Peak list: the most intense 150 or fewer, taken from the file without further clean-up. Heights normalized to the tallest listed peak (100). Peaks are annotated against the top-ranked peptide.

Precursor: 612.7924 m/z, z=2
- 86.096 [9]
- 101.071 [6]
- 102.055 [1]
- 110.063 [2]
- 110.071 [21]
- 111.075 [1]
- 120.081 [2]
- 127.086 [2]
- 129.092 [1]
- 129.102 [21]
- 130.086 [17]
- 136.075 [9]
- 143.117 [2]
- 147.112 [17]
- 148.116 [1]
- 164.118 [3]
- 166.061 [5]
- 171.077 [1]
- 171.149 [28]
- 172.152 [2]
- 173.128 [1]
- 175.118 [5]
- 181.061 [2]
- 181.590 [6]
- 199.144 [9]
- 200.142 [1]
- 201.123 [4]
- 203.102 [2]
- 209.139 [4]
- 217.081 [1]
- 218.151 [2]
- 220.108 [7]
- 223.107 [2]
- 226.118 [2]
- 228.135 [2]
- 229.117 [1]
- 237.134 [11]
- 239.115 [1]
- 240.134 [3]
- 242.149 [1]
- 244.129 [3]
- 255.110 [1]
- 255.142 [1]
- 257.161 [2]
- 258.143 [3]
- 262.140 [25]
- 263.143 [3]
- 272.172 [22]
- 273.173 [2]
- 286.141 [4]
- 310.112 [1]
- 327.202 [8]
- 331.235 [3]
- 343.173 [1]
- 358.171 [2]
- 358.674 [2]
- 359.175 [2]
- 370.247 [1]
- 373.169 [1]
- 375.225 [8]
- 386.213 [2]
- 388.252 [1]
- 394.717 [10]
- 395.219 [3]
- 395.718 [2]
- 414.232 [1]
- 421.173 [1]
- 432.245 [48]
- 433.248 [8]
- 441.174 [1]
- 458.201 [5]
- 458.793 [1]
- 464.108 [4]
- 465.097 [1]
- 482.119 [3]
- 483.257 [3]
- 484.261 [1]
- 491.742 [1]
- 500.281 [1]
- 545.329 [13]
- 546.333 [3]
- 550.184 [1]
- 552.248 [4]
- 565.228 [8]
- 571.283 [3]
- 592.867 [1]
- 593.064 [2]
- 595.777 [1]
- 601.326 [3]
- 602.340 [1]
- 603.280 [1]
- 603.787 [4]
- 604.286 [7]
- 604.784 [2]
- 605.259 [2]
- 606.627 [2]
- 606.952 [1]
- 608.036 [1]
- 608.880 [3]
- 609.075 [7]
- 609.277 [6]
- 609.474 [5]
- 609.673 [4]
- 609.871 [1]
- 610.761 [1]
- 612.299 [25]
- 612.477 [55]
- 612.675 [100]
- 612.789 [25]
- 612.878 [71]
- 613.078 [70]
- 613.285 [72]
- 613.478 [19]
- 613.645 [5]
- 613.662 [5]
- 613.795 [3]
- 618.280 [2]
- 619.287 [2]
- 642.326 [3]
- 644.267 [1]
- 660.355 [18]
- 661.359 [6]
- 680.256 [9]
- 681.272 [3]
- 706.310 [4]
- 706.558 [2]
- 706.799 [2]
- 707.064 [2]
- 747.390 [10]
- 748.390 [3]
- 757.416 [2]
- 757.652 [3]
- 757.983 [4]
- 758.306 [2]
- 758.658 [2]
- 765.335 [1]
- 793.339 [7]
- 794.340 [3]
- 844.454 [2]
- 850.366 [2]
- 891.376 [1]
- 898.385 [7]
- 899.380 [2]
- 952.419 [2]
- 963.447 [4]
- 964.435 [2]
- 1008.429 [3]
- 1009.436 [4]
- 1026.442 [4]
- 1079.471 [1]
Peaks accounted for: 86.096 is immonium L/I; 101.071 is immonium Q; 129.102 is y1-H2O; 130.086 is y1-NH3; 147.112 is y1; 148.116 is y1 M+1; 171.149 is a2; 172.152 is a2 M+1; 199.144 is b2; 201.123 is internal DL-CO; 228.135 is internal VQ; 229.117 is internal DL; 244.129 is y2-H2O; 262.140 is y2; 263.143 is y2 M+1; 286.141 is internal DLG; 327.202 is b3; 373.169 is internal SDLG; 375.225 is y3; 414.232 is y4-H2O; 432.245 is y4; 433.248 is y4 M+1; 482.119 is internal QC[+47.9847]SD; 545.329 is y5; 546.333 is y5 M+1; 565.228 is b5; 603.787 is precursor-H2O++; 604.286 is precursor-NH3++; 604.784 is precursor-NH3++ M+1; 612.789 is precursor++; 660.355 is y6; 661.359 is y6 M+1; 680.256 is b6; 747.390 is y7; 748.390 is y7 M+1; 793.339 is b7; 794.340 is b7 M+1; 850.366 is b8; 898.385 is y8; 963.447 is b9; 1008.429 is y9-H2O; 1009.436 is y9-H2O M+1; 1026.442 is y9
Best candidate: VVQC[+47.9847]SDLGLDK [strong, 90%]
Mods: trioxidation on C4
Elemental formula: C49H85N13O21S
Precursor error: -0.1 ppm
Matched intensity: 34%
Backbone bonds with an ion: 9 of 10
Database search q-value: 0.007
From protein: Decorin (DCN, P07585)
Residues: 64-74
Species: Homo sapiens

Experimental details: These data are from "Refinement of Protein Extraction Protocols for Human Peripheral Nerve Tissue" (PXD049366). Species sampled: Homo sapiens. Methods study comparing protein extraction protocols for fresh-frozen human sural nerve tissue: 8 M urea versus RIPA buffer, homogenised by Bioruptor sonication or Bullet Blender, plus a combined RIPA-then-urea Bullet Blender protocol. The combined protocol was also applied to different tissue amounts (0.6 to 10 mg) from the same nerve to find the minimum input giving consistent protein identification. Sample conditions: material: sural nerve tissue, fresh frozen; extract: RIPA buffer then 8 M urea, Bullet Blender; dose: 4700 µg tissue. Proteolysis was carried out with trypsin. Mass spectrometer: Orbitrap Eclipse. Fragmentation method: HCD.